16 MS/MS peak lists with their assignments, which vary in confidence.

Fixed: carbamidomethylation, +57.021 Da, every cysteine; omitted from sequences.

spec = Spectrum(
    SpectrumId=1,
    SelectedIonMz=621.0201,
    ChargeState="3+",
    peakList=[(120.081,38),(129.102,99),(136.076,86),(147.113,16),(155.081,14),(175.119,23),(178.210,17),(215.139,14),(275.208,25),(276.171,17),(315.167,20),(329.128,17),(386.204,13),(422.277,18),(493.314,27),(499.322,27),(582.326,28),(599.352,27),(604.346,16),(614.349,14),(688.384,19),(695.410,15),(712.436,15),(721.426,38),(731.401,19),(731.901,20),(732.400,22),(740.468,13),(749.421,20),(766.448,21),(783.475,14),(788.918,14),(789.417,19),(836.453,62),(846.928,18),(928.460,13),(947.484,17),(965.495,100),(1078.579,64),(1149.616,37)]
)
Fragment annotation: none
Peptide call: no reliable match

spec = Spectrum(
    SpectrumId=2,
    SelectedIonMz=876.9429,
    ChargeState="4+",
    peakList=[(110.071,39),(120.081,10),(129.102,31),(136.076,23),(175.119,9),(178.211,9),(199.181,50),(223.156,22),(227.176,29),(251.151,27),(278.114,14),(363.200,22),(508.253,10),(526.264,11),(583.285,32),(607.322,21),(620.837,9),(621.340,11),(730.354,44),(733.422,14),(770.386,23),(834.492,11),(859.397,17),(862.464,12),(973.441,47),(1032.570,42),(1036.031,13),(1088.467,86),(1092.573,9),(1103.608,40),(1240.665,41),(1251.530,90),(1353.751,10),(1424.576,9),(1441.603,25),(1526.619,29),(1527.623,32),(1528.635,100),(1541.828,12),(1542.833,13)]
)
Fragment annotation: none
Peptide call: no peptide assigned

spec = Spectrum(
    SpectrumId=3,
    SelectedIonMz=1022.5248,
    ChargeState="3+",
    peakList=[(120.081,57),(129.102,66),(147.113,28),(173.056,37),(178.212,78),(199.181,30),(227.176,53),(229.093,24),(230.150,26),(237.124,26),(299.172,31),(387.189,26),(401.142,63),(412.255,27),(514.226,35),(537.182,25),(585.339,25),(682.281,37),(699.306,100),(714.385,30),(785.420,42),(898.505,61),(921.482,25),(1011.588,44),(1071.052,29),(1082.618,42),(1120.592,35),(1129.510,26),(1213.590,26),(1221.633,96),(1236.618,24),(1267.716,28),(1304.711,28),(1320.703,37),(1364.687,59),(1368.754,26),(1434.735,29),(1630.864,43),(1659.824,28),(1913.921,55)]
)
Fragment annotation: none
Peptide call: unidentified

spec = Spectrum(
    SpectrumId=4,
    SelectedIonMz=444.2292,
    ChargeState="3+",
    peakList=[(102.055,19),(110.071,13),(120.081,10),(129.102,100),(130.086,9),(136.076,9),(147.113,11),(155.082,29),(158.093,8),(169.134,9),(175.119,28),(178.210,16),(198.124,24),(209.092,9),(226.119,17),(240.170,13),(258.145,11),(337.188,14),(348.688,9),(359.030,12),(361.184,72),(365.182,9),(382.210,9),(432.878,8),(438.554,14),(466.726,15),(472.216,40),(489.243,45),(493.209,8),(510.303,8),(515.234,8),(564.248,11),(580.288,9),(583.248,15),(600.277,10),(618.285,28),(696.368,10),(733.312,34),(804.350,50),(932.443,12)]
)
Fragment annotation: none
Peptide call: unidentified

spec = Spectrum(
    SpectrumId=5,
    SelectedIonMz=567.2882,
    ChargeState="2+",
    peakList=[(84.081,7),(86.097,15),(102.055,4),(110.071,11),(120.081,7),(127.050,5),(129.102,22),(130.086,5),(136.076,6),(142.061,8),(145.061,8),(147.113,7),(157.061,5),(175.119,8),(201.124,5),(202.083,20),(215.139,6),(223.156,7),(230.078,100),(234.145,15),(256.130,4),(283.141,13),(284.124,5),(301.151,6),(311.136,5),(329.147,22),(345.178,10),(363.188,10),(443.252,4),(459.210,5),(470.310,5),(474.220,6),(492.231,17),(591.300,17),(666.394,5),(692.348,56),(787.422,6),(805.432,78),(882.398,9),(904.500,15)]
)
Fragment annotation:
147.113	y1 +K
363.188	y3 +N[+0.9840]T
591.300	y5 +ID
692.348	y6 +T
805.432	y7 +I
904.500	y8 +V
230.078	b2 +NN[+0.9840]
329.147	b3 +V
129.102	y1-H2O
130.086	y1-NH3
345.178	y3-H2O
787.422	y7-H2O
311.136	b3-H2O
202.083	a2
301.151	a3
215.139	int(IT)
443.252	int(ITID)
84.081	K-NH3 immonium
86.097	L/I immonium
Peptide call: NN[+0.9840]VITIDN[+0.9840]TK, low or NN[+0.9840]IVTIDN[+0.9840]TK, very low
These differ by one swap of neighbours.

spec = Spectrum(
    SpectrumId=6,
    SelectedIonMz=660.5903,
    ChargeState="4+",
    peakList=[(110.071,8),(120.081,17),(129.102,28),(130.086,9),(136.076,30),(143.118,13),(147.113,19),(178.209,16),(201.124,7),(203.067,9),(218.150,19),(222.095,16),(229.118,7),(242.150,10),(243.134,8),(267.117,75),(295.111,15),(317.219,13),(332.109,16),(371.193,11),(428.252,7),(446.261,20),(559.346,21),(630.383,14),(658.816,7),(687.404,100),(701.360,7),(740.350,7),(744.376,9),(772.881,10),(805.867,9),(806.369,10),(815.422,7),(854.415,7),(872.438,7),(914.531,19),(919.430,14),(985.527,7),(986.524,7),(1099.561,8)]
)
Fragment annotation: none
Peptide call: unknown

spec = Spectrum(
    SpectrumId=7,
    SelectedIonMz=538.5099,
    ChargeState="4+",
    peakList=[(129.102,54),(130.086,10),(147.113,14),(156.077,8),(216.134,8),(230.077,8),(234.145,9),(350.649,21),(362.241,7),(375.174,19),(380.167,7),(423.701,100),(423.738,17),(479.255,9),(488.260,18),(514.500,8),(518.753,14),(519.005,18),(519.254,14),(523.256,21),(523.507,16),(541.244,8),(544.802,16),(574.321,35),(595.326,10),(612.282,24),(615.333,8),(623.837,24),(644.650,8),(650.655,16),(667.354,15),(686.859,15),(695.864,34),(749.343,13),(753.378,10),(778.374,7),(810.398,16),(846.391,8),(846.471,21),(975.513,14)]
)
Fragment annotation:
147.113	y1 +K
234.145	y2 +S
362.241	y3 +K
574.321	y5 +PD
846.471	y8 +GSK
423.738	y8^2+
975.513	y9 +E
488.260	y9^2+
544.802	y10^2+ +L
595.326	y11^2+ +T
623.837	y12^2+ +G
667.354	y13^2+ +S
695.864	y14^2+ +G
753.378	y15^2+ +N[+0.9840]
810.398	y16^2+ +N
650.655	y19^3+ +SDK
129.102	y1-H2O
130.086	y1-NH3
216.134	y2-H2O
479.255	y9-H2O^2+
686.859	y14-H2O^2+
230.077	int(NN[+0.9840])
Peptide call: [+42.0106]-GTSDKNN[+0.9840]GSGTLEGSKPDKSK isolated at M+1, fairly high
Calculated monoisotopic mass: 2149.0135 Da | Share of listed intensity explained: 54% | Order not fixed by the main ion series: G1-T2, S3-K5, G14-K16, P17-D18

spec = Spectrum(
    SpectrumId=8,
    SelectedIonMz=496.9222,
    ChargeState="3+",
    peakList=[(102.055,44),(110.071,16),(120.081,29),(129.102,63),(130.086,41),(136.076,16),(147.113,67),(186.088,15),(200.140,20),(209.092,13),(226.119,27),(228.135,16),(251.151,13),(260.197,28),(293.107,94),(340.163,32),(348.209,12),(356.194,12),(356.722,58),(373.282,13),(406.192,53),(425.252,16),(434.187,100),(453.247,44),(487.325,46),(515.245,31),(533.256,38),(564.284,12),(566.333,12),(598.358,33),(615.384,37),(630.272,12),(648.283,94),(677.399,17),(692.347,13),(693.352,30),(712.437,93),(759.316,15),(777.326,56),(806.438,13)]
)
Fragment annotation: none
Peptide call: no reliable match

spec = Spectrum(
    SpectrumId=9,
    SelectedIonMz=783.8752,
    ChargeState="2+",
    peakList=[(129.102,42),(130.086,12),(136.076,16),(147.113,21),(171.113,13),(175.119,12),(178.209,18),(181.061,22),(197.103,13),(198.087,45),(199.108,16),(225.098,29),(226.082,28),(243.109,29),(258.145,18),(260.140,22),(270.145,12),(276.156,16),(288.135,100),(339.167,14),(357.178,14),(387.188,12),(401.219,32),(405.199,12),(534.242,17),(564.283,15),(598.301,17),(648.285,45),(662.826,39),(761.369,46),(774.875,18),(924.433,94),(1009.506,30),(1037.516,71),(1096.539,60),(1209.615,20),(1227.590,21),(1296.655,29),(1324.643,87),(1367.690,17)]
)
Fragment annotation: none
Peptide call: none found

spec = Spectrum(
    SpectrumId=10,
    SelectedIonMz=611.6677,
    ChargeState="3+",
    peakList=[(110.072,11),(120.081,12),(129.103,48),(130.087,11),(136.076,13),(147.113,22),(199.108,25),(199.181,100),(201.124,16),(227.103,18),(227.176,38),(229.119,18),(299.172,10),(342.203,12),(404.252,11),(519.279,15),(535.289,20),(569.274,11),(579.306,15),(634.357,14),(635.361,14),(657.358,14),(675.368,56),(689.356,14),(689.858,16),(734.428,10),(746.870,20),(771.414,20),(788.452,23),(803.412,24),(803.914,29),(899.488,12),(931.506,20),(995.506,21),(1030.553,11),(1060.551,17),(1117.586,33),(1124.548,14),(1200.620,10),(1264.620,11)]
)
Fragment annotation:
147.113	y1 +K
404.252	y3 +KE
519.279	y4 +D
675.368	y6 +GV
788.452	y7 +I
1030.553	y9 +NQ
1117.586	y10 +S
1264.620	y11 +M[+15.9949]
689.356	y12^2+ +I
746.870	y13^2+ +D
803.412	y14^2+ +I
227.176	b2 +LI
129.103	y1-H2O
130.087	y1-NH3
657.358	y6-H2O
1200.620	y11-CH4SO
771.414	y14-CH4SO^2+
199.181	a2
201.124	int(ID-CO)
229.119	int(ID)
299.172	int(QIG)
342.203	int(IID)
689.858	y12^2+ isotope
803.914	y14^2+ isotope
Peptide call: LIIDIM[+15.9949]SNQIGVDKEK isolated at M+1, high
Calculated monoisotopic mass: 1830.9761 Da | Share of listed intensity explained: 70% | Order not fixed by the main ion series: N8-Q9, G11-V12, K14-E15

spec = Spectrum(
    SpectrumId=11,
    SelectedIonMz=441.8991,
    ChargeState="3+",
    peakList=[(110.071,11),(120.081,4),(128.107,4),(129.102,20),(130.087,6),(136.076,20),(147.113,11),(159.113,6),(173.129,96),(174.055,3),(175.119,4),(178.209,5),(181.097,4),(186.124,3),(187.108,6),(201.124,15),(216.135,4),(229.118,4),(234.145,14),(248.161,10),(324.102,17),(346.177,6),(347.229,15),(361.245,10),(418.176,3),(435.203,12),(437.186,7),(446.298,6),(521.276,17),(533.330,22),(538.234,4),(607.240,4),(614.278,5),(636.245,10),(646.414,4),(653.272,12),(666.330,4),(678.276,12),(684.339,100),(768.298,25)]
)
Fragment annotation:
147.113	y1 +K
234.145	y2 +S
347.229	y3 +L
446.298	y4 +V
533.330	y5 +S
646.414	y6 +L
607.240	b5
678.276	b6 +A
129.102	y1-H2O
130.087	y1-NH3
216.135	y2-H2O
614.278	b6-CH4SO
Peptide call: M[+15.9949]SKEDALSVLSK, high
Calculated monoisotopic mass: 1322.6752 Da | Share of listed intensity explained: 22% | Order not fixed by the main ion series: M1-D5

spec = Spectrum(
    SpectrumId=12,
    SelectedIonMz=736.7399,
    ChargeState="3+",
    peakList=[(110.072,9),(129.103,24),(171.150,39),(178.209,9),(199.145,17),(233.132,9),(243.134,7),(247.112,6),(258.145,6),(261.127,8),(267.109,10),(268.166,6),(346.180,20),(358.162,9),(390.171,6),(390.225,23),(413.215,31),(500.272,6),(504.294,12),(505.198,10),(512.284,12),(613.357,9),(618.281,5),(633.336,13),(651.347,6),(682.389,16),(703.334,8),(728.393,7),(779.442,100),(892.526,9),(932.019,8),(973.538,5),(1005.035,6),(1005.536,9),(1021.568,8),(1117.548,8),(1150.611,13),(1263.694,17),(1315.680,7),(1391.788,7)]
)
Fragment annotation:
413.215	y3 +HEK
512.284	y4 +V
682.389	y6 +GI
779.442	y7 +P
390.225	y7^2+
892.526	y8 +I
1021.568	y9 +E
1150.611	y10 +E
1263.694	y11 +L
1391.788	y12 +K
1005.035	y17^2+
199.145	b2 +VV
346.180	b3 +M[+15.9949]
703.334	b6 +LED
1315.680	b11
129.103	y1-H2O
258.145	y2-H2O
171.150	a2
233.132	int(M[+15.9949]L-CO)
243.134	int(LE)
247.112	int(VM[+15.9949])
261.127	int(M[+15.9949]L)
267.109	int(HE)
268.166	int(IPG)
358.162	int(LED)
390.171	int(M[+15.9949]LE)
500.272	int(KLEE)
504.294	int(PGIVH)
505.198	int(M[+15.9949]LED)
633.336	int(PGIVHE)
110.072	H immonium
1005.536	y17^2+ isotope
Peptide call: VVM[+15.9949]LEDIKLEEIPGIVHEK isolated at M+1, high
Calculated monoisotopic mass: 2206.1919 Da | Share of listed intensity explained: 89% | Order not fixed by the main ion series: L4-D6, G14-I15, H17-K19

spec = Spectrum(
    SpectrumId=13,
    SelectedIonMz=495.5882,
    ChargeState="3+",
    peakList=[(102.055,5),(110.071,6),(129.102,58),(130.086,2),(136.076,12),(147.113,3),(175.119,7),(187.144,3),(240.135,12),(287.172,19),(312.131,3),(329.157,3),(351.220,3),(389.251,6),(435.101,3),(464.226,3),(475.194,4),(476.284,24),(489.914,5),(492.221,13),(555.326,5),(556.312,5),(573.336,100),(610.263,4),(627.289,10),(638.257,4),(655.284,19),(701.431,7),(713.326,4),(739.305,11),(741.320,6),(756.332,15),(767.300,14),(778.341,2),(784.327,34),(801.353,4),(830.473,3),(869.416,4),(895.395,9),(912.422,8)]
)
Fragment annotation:
175.119	y1 +R
389.251	y3 +TI
476.284	y4 +S
573.336	y5 +P
287.172	y5^2+
701.431	y6 +K
351.220	y6^2+
830.473	y7 +E
555.326	y5-H2O
556.312	y5-NH3
102.055	E immonium
136.076	Y immonium
Peptide call: [+42.0106]-REYYEKPSTIR isolated at M+1, fairly high
Calculated monoisotopic mass: 1482.7467 Da | Share of listed intensity explained: 42% | Order not fixed by the main ion series: R1-Y4, T9-I10

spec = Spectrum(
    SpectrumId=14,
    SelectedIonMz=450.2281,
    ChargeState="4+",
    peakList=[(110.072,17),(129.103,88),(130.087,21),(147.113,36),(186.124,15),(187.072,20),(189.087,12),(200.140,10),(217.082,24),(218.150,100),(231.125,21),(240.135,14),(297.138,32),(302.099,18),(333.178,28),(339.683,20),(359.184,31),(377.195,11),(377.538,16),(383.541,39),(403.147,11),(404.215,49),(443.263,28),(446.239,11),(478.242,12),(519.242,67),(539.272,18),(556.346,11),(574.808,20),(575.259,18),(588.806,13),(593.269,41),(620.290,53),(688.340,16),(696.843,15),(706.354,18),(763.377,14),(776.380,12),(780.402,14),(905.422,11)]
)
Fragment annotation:
147.113	y1 +K
218.150	y2 +A
333.178	y3 +D
404.215	y4 +A
519.242	y5 +D
620.290	y6 +T
776.380	y8 +GV
905.422	y9 +E
240.135	b2 +[-18.0106]-EK
377.195	b3 +H
478.242	b4 +T
593.269	b5 +D
297.138	b5^2+
706.354	b6 +L
763.377	b7 +G
446.239	b8^2+ +K
539.272	b10^2+ +EG
588.806	b11^2+ +V
696.843	b13^2+ +TD
129.103	y1-H2O
130.087	y1-NH3
200.140	y2-H2O
359.184	b3-H2O
575.259	b5-H2O
688.340	b6-H2O
186.124	int(GK)
187.072	int(EG)
189.087	int(TD-CO)
217.082	int(TD)
302.099	int(DAD)
403.147	int(TDAD)
110.072	H immonium
Peptide call: [-18.0106]-EKHTDLGKEGVTDADAK isolated at M+2, high
Calculated monoisotopic mass: 1794.8748 Da | Share of listed intensity explained: 83% | Order not fixed by the main ion series: E1-K2

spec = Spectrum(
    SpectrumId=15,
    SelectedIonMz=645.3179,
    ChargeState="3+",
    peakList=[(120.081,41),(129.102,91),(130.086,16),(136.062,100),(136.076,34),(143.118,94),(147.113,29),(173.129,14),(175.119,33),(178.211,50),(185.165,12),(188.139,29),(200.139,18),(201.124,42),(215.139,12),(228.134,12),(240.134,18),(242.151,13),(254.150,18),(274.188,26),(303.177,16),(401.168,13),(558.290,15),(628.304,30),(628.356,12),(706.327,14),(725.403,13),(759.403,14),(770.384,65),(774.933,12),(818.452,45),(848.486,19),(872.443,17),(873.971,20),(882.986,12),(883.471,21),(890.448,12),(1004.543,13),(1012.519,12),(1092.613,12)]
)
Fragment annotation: none
Peptide call: no reliable match

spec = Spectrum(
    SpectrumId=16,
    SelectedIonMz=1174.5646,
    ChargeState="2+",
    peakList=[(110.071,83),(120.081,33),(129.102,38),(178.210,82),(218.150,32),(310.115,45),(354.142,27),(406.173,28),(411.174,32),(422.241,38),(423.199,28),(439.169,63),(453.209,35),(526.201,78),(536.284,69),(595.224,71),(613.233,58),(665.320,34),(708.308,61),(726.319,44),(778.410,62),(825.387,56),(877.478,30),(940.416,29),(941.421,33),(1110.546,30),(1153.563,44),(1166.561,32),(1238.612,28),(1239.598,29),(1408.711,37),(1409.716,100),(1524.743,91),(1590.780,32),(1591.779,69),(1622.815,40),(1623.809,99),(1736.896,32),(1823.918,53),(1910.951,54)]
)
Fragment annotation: none
Peptide call: unassigned

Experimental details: Biological source: Borreliella burgdorferi. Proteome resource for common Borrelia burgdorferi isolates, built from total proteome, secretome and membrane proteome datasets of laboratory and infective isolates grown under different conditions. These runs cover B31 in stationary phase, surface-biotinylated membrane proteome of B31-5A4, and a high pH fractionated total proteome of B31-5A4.